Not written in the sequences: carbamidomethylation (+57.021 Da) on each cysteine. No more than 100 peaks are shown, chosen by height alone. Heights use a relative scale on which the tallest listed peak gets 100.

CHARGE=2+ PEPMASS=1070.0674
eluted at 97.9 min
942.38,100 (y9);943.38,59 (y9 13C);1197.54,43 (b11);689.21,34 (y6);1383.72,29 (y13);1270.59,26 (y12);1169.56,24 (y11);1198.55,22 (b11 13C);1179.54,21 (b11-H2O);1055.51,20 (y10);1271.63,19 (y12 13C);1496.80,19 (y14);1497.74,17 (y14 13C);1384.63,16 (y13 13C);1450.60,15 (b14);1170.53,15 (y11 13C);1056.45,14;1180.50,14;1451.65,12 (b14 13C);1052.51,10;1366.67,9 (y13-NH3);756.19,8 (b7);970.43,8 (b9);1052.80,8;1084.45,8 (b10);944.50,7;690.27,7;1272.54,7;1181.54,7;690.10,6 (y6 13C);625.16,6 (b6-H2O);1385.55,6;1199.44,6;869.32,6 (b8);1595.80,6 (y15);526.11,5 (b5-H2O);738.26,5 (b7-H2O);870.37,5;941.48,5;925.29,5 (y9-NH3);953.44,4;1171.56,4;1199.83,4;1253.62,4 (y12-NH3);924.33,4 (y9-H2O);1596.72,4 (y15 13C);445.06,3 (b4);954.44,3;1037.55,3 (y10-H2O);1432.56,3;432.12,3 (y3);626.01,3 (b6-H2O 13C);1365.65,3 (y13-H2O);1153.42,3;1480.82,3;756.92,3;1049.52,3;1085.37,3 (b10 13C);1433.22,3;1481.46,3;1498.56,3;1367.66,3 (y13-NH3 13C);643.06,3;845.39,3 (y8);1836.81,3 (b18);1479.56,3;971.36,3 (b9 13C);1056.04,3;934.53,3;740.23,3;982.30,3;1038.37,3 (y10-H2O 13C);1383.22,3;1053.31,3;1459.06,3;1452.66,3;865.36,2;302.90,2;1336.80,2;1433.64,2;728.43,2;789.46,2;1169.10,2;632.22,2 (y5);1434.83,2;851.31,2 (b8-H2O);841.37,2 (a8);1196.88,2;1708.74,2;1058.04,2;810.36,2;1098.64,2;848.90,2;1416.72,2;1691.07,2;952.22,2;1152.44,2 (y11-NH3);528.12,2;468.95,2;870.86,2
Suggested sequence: EEGEVVILTNLPGVGSLEQR
ID confidence: moderate, 75%
Next best: EEGDIVILTNLPGVGSLEQR - very weak, 25%
Different peptides fit this precursor.

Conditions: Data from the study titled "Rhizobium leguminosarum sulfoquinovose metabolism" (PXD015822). Sample from Rhizobium cf. leguminosarum. Sample details: material: whole cell lysate; treatment: sulfoquinovose. Enzyme: trypsin. The peptide ions were fragmented by CID; the mass spectrometer was LTQ Orbitrap Elite. Fragment masses are of low resolution, good to about 0.5 m/z.